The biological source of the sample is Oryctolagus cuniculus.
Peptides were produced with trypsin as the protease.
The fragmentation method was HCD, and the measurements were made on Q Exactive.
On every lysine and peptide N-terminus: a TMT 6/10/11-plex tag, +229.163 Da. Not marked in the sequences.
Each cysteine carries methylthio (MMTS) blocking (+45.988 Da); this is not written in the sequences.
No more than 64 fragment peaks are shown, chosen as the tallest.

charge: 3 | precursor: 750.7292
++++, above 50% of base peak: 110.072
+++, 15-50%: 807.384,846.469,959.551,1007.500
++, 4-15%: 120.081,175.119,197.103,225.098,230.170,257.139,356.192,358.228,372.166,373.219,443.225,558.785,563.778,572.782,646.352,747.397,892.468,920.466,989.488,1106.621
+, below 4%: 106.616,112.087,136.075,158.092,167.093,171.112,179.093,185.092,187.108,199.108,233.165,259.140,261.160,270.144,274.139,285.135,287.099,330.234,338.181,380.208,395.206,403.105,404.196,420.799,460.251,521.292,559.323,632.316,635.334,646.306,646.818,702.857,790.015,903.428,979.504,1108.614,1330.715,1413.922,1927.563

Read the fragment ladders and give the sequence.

Since the precursor at m/z 750.7292 has charge 3+, its neutral mass is 2249.166 Da.

Take water plus a proton (19.018) as the start and read the y series from the C-terminus:
y1 175.119: +156.101 = R
y3 373.219: +198.100 = perhaps P + T (order unknown)
y4 460.251: +87.032 = S
y5 559.323: +99.072 = V
y6 646.352: +87.029 = S
y7 747.397: +101.045 = T
y8 846.469: +99.072 = V
y9 959.551: +113.082 = L/I
y10 1106.621: +147.070 = F
y12 1330.715: +224.094 = perhaps H + S (order unknown)
What remains between the final y ion and the whole peptide (MH+)? 919.46 = a stretch of undetermined residues

b fragments, read from the N-terminus, starting with one proton (1.007):
b1 358.228: +357.221 = Q with the terminal +229.16
b2 521.292: +163.064 = Y
b3 635.334: +114.042 = N
b5 807.384: +172.050 = perhaps D + G (order unknown)
b6 920.466: +113.082 = L/I
b7 1007.500: +87.034 = S

b 1007.500 plus y 1106.621 differs from the neutral mass plus two protons by 137.06 = H

Putting the steps together: QYN<172.050>LSHFLVTSVS<198.100>R. This is not a full sequence. L = Leu or Ile.

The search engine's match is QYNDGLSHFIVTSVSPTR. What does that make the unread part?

172.050 Da is DG, whose residues add up to 172.048.
198.100 Da is PT, whose residues add up to 198.100.
The whole peptide comes to 2249.164 Da, against 2249.166 measured.

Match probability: 99%
Peak labels: 110.072 (imm H) | 112.087 (imm R-NH3) | 120.081 (imm F) | 136.075 (imm Y) | 158.092 (y1-NH3) | 171.112 (GL internal) | 175.119 (y1) | 185.092 (SP internal) | 187.108 (SV internal) | 197.103 (SH-CO internal) | 199.108 (PT internal) | 225.098 (SH internal) | 230.170 (tag ion) | 233.165 (FI-CO internal) | 257.139 (HF-CO internal) | 259.140 (y2-NH3) | 261.160 (FI internal) | 274.139 (SVS internal) | 285.135 (HF internal) | 287.099 (NDG internal) | 330.234 (a1) | 338.181 (LSH internal) | 356.192 (y3-NH3) | 358.228 (b1) | 372.166 (SHF internal) | 373.219 (y3) | 395.206 (GLSH internal) | 443.225 (y4-NH3) | 460.251 (y4) | 521.292 (b2) | 559.323 (y5) | 563.778 (b8-H2O^2+) | 572.782 (b8^2+) | 635.334 (b3) | 646.352 (y6) | 702.857 (b10^2+) | 747.397 (y7) | 807.384 (b5) | 846.469 (y8) | 892.468 (a6) | 920.466 (b6) | 959.551 (y9) | 979.504 (b16-NH3^2+) | 989.488 (b7-H2O) | 1007.500 (b7) | 1106.621 (y10) | 1330.715 (y12)